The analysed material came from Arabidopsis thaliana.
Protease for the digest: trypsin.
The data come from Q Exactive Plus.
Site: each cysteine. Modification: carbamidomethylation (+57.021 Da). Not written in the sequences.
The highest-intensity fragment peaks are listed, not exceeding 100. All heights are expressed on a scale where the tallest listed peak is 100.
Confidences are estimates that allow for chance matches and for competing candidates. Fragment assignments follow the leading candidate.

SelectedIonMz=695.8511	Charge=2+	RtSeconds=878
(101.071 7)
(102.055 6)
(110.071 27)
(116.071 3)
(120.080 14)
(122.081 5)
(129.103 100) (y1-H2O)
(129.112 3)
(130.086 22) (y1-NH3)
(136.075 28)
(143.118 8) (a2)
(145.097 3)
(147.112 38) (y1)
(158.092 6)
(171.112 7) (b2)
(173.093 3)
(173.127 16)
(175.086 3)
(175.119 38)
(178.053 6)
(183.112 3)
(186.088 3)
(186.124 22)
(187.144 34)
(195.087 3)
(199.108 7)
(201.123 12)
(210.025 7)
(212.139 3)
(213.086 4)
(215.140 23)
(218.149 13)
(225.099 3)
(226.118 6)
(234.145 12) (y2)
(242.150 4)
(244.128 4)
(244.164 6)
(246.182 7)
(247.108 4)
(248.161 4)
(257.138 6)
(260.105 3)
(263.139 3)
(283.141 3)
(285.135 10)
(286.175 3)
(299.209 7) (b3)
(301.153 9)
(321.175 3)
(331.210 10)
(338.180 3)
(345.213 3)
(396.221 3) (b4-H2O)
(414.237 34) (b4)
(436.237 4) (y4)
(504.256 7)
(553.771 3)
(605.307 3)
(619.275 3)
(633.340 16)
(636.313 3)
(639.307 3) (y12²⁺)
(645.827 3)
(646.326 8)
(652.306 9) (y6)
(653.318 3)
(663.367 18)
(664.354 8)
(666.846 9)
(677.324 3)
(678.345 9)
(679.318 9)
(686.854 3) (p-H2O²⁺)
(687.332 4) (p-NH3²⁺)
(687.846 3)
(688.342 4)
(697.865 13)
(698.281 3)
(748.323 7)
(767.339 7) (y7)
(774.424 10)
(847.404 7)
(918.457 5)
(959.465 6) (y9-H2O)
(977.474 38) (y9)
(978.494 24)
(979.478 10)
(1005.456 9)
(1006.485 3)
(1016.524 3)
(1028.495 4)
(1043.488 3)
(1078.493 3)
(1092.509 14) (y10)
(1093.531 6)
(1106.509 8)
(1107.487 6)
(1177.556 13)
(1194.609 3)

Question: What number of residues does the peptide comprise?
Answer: 13 residues.

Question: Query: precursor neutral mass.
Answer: A neutral mass of 1389.688 Da follows from (m/z − 1.00728) × 2.

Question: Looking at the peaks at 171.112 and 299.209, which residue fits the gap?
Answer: The peaks are 128.097 apart, matching lysine (K) with residue mass 128.095.

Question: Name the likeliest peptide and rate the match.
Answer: IGKDPLDTDTTSK - strong, 90%

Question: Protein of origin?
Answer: Cysteine-rich receptor-like protein kinase 10 (CRK10, Q8GYA4), residues 640 to 652; it is shared, with other genes numbering 2.